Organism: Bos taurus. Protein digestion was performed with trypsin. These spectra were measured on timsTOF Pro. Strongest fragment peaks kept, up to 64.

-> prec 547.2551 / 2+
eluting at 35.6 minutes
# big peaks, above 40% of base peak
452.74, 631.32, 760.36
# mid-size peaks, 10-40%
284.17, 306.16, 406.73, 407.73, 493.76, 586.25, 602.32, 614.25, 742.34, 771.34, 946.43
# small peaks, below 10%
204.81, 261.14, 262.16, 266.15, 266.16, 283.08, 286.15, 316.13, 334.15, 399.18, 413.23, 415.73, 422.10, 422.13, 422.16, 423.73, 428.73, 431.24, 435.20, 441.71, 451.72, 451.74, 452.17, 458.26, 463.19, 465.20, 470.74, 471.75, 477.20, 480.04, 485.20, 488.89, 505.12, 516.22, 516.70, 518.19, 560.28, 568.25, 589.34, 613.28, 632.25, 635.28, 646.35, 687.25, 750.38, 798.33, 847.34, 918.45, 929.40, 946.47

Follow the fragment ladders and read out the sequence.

Precursor m/z = 547.2551, charge = 2+, neutral mass = 1092.496 Da.

For the y series, read from the C-terminus and start from water plus a proton (19.018):
y2 284.17: +265.15 = tentatively H + K, order unknown
y3 431.24: +147.07 = F
y4 560.28: +129.04 = E
y5 631.32: +71.04 = A
y6 760.36: +129.04 = E
y7 946.43: +186.07 = W
Difference between MH+ and the last y ion: 147.07 = F

Starting from a proton (1.007), the b series reads from the N-terminus:
b2 334.15: +333.14 = tentatively F + W, order unknown
b3 463.19: +129.04 = E

Combined: FWEAEF<265.15>. These steps give only the mass of each gap.

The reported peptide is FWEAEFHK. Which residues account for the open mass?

HK accounts for the 265.15 gap (calc. 265.154).
The whole peptide comes to 1092.503 Da, against 1092.496 measured.

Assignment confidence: almost certain, 99%
Assigned peaks: 284.17 is y2, 306.16 is a2, 316.13 is internal WE, 334.15 is b2, 413.23 is y3-H2O, 431.24 is y3, 435.20 is a3, 463.19 is b3, 465.20 is b7-H2O(2+), 516.22 is b4-H2O, 560.28 is y4, 631.32 is y5, 742.34 is y6-H2O, 760.36 is y6, 929.40 is b7-H2O, 946.43 is y7